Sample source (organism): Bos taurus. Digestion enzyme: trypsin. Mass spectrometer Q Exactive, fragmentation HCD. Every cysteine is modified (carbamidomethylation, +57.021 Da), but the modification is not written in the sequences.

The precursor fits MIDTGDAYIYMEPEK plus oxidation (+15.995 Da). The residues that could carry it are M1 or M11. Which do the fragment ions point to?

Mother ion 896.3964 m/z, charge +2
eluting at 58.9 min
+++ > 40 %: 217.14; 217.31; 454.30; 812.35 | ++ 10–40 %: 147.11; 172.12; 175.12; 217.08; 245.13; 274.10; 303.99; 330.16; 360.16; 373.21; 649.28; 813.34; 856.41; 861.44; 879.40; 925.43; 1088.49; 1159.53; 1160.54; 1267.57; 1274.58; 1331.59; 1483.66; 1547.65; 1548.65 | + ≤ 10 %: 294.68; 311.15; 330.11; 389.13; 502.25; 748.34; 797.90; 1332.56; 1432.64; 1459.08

With the modification at M11, the peptide reads MIDTGDAYIYM[Oxidation]EPEK. A fit to y6 at 812.35, y7 at 925.43 and y8 at 1088.49 is obtained with M11 and not with M1.

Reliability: confident
What each peak is: 147.11 y1; 217.08 internal DT; 217.14 a2; 245.13 b2; 274.10 internal DTG; 330.16 internal IDT; 360.16 b3; 373.21 y3; 502.25 y4; 649.28 y5; 812.35 y6; 925.43 y7; 1088.49 y8; 1159.53 y9; 1160.54 y9 13C; 1274.58 y10; 1331.59 y11; 1432.64 y12; 1483.66 y13-CH4SO; 1547.65 y13; 1548.65 y13 13C